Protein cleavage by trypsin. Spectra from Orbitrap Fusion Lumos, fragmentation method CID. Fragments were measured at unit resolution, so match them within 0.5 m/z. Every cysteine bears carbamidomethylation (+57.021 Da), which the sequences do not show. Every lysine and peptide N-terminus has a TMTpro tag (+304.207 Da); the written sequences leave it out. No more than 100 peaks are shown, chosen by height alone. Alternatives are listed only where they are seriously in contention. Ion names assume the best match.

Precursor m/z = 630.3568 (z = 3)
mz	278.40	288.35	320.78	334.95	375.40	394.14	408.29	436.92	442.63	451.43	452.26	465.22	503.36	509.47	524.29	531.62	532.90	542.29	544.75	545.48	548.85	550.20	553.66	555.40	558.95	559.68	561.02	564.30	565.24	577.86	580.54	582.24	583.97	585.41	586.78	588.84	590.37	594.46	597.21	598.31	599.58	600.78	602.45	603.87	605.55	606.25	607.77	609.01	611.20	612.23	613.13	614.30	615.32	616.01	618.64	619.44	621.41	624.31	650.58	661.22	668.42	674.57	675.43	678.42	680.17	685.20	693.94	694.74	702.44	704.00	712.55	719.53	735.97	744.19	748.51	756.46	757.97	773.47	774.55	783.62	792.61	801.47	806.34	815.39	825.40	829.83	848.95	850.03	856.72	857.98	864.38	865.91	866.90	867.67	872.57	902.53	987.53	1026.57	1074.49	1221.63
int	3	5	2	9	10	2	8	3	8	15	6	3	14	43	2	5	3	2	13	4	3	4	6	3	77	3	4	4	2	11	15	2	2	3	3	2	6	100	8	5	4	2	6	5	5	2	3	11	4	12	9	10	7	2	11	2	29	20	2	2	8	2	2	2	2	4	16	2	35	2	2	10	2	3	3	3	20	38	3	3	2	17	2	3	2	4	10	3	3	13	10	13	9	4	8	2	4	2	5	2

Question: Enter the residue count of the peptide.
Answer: 14 residues long.

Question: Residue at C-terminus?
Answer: Arginine [R].

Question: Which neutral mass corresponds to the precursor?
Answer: 1888.049 Da, the result of (m/z minus 1.00728) times 3.

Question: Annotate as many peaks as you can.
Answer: 288.35 [y2] | 375.40 [y3] | 503.36 [y4] | 702.44 [y6] | 773.47 [y7] | 872.57 [y8] | 436.92 [y8^2] | 987.53 [y9] | 1074.49 [y10] | 1221.63 [y11] | 555.40 [b2] | 334.95 [b3^2] | 408.29 [b4^2] | 509.47 [b6^2] | 558.95 [b7^2] | 594.46 [b8^2] | 693.94 [b10^2] | 757.97 [b11^2] | 801.47 [b12^2] | 857.98 [b13^2] | 614.30 [y5-NH3] | 848.95 [b13-H2O^2] | 774.55 [y7 iso1]

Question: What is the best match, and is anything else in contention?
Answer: HLLFSDVAAQQSLR 99%

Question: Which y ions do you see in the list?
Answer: y2, y3, y4, y6, y7, y8, y9, y10 and y11.

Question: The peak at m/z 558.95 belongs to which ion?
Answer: What appears at m/z 558.95 is b7^2, namely the first 7 residues (HLLFSDV), charge 2+.

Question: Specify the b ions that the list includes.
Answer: b2, b3, b4, b6, b7, b8, b10, b11, b12 and b13.

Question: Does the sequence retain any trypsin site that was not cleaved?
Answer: None.